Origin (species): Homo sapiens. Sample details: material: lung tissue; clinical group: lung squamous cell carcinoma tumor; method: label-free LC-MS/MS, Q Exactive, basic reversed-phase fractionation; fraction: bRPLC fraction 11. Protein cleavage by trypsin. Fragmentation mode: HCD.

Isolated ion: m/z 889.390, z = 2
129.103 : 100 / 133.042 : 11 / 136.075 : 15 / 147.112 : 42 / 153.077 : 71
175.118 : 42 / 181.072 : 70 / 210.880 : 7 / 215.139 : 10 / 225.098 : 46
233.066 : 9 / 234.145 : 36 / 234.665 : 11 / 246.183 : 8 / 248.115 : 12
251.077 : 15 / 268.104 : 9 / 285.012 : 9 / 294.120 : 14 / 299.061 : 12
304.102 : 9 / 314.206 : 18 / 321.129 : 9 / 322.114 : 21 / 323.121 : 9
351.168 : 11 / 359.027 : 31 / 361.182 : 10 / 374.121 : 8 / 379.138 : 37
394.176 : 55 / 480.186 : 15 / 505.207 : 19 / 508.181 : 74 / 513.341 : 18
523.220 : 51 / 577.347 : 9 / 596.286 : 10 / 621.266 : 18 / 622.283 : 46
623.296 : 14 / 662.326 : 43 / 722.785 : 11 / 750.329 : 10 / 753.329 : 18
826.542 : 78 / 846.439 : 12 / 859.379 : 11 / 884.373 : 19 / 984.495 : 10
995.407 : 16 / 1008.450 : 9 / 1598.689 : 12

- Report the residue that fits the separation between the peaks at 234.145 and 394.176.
  It works out to 160.031, which fits cysteine (C) with carbamidomethylation (residue mass 160.031).

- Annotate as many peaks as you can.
  y1 = 147.112; y2 = 234.145; y3 = 394.176; y4 = 523.220; y5 = 622.283; y6 = 753.329; y7 = 884.373; b1 = 181.072; b2 = 268.104; y1-H2O = 129.103; y4-H2O = 505.207; y8-NH3 = 995.407; b3-H2O = 321.129; a1 = 153.077; imm C(cam) = 133.042

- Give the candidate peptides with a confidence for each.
  [Carbamyl]-HSAGELQQMMVEC[Carbamidomethyl]SK [0.99]

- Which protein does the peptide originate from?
  Carnitine O-palmitoyltransferase 2, mitochondrial (CPT2, P23786), residues 523 to 537.

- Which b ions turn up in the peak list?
  b1 and b2.

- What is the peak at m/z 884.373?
  What appears at m/z 884.373 is y7, namely the last 7 residues (MMVECSK), charge 1+.

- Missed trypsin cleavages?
  Missed sites: 0.